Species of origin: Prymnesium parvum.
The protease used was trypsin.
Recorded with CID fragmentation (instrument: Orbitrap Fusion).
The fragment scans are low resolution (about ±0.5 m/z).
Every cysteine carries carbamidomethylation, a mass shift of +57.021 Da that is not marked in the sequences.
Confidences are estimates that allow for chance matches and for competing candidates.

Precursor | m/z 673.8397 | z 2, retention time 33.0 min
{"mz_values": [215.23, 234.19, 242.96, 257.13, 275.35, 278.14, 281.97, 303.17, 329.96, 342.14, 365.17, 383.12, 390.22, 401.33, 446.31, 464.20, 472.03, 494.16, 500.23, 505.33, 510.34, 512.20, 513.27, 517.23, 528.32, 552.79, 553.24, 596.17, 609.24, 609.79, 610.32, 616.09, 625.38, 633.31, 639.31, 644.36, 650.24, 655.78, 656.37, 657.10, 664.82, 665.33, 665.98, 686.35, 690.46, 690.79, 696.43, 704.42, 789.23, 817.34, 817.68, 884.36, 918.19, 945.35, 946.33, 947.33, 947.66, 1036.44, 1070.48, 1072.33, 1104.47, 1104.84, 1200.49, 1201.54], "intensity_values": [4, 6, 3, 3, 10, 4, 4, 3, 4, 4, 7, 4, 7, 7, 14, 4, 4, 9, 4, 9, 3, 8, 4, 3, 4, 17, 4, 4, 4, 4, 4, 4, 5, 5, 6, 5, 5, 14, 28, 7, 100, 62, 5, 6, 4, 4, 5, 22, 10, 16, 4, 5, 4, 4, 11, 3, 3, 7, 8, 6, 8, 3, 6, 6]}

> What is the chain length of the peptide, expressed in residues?
It contains 12 residues.

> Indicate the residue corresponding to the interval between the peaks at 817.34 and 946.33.
They sit 128.99 apart, and that matches glutamate (E) (residue mass 129.04).

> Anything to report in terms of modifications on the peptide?
No.

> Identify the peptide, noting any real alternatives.
ELGTELAQDDKK, high, 99%

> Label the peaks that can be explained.
215.23 a2+, 257.13 y2-H2O+, 275.35 y2+, 383.12 b4-H2O+, 390.22 y3+, 401.33 b4+, 505.33 y4+, 512.20 b5-H2O+, 552.79 y10++, 625.38 b6-H2O+, 633.31 y5+, 664.82 precursor-H2O++, 696.43 b7-H2O+, 704.42 y6+, 817.34 y7+, 946.33 y8+, 947.33 y8+ isotope, 1072.33 b10+, 1104.47 y10+

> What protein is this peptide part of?
cGMP-dependent protein kinase (AB1Y20_006698, A0AB34J133), residues 761 to 772.

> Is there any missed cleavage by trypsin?
Yes: after K11 (1 in all).

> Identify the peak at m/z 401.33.
You are looking at b4+ at m/z 401.33, which corresponds to the first 4 residues (ELGT), charge 1+.